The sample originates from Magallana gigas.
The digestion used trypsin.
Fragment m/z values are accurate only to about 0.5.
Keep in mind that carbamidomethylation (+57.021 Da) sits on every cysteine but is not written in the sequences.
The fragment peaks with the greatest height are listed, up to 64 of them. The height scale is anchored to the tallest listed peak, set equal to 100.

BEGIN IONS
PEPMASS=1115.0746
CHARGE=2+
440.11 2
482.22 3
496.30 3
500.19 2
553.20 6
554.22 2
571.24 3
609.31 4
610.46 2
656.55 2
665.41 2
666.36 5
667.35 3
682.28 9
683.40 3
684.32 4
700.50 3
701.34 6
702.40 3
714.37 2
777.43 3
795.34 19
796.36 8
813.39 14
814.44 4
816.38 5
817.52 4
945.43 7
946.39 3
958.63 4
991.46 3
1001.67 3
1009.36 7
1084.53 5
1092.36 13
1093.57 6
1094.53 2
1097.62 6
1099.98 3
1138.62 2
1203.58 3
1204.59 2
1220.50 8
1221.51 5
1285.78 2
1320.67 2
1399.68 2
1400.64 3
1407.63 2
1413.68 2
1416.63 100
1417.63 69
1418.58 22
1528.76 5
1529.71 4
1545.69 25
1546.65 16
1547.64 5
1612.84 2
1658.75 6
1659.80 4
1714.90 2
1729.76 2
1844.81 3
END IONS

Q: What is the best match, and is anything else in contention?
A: LTVADALEPVQFEDGQEIVR
ID confidence: very strong

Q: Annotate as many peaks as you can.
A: 482.22 (b5-H2O), 500.19 (b5), 553.20 (b6-H2O), 571.24 (b6), 666.36 (b7-H2O), 701.34 (y6), 702.40 (y6 isotope), 795.34 (b8-H2O), 813.39 (b8), 814.44 (b8 isotope), 816.38 (y7), 817.52 (y7 isotope), 945.43 (y8), 946.39 (y8 isotope), 958.63 (y17++), 991.46 (b10-H2O), 1009.36 (b10), 1092.36 (y9), 1203.58 (y10-NH3), 1204.59 (y10-NH3 isotope), 1220.50 (y10), 1221.51 (y10 isotope), 1399.68 (y12-NH3), 1413.68 (b13), 1416.63 (y12), 1417.63 (y12 isotope), 1545.69 (y13), 1546.65 (y13 isotope), 1658.75 (y14), 1659.80 (y14 isotope), 1844.81 (y16)

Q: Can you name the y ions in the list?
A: y6, y7, y8, y9, y10, y12, y13, y14, y16 and y17.

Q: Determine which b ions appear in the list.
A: b5, b6, b8, b10 and b13.

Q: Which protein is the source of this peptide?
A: cAMP-dependent protein kinase regulatory subunit (CGI_10010758, K1RXA0), residues 291 to 310 (not unique: other genes encoding it, 7).

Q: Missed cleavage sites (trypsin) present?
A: It has none.